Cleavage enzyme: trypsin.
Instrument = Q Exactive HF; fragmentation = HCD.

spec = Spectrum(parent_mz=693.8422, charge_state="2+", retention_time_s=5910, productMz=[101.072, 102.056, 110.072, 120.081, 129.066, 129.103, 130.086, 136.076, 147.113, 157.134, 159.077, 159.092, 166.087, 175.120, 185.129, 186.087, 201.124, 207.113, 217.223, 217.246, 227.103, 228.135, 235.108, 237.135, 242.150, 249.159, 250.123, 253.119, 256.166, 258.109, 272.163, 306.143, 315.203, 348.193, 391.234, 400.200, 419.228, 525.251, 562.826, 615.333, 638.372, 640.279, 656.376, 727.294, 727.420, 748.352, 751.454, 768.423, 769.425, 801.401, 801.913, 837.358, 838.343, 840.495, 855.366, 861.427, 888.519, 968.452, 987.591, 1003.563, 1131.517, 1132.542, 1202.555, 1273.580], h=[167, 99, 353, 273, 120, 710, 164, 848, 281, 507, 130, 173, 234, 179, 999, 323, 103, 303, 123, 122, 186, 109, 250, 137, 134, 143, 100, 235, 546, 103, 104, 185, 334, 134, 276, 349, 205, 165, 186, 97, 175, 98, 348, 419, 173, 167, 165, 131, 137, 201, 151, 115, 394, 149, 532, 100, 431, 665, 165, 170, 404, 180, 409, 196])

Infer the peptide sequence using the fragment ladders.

The precursor ion (m/z 693.8422, charge 2+) has a neutral mass of 1385.670 Da.

y-ion ladder, read starting at the C-terminus, from H2O plus a proton (19.018):
y1 147.113: +128.095 = K
y2 250.123: +103.010 = C
y4 525.251: +275.128 = possibly F + Q, or K + M(+15.99) (order not shown)
y5 640.279: +115.028 = D
y7 855.366: +215.087 = possibly N + T, or Q + S (order not shown)
y8 968.452: +113.086 = L/I
y9 1131.517: +163.065 = Y
y10 1202.555: +71.038 = A
y11 1273.580: +71.025 = A
Remaining mass between the last y ion and MH+: 113.10 = L/I

b ladder, read from the N-terminal end, beginning with a proton (1.007):
b2 185.129: +184.122 = possibly A + L/I (order not shown)
b3 256.166: +71.037 = A
b4 419.228: +163.062 = Y

That gives LAAYL<215.087>D<275.128>CK; these steps do not settle the rest. Each L may be isoleucine.

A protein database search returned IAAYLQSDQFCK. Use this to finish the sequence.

The gap of 215.087 is QS, calculated 215.091.
The gap of 275.128 is QF, calculated 275.127.
Total: 1385.665 Da calculated, 1385.670 Da from the precursor.

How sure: 99%
Assignments: 101.07 imm. Q, 120.08 imm. F, 129.10 y1-H2O, 130.09 y1-NH3, 136.08 imm. Y, 147.11 y1, 157.13 a2, 185.13 b2, 207.11 AY-CO internal, 235.11 AY internal, 242.15 LQ internal, 250.12 y2, 256.17 b3, 306.14 AAY internal, 348.19 AYL internal, 391.23 a4, 419.23 b4, 525.25 y4, 640.28 y5, 837.36 y7-H2O, 838.34 y7-NH3, 855.37 y7, 968.45 y8, 1131.52 y9, 1202.56 y10, 1273.58 y11